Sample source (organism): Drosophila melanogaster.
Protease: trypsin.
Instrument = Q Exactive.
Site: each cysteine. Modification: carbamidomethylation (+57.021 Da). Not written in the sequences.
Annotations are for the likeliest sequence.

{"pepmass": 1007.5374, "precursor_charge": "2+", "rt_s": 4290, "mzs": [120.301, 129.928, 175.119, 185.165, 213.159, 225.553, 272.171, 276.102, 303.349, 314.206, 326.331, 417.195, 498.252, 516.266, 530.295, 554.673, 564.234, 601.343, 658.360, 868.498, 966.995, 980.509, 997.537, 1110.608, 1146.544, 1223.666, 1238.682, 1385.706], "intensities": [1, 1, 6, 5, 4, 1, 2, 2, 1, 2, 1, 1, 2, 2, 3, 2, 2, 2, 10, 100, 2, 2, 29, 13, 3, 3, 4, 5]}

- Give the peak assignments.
  175.119 y1, 530.295 y4, 601.343 y5, 658.360 y6, 868.498 y8, 997.537 y9, 1110.608 y10, 1238.682 y11, 1385.706 y12, 213.159 b2, 314.206 b3, 516.266 b5, 980.509 y9-NH3, 498.252 b5-H2O, 185.165 a2, 276.102 int M(ox)Q, 417.195 int TSDI

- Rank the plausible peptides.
  LVTSDIM(ox)QLEPLGANQIR
Match probability: 99%

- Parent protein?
  Uncharacterized protein, isoform B (Dmel\CG15824, Q9VPV1), residues 1540 to 1557 (other genes whose proteins hold it: 1).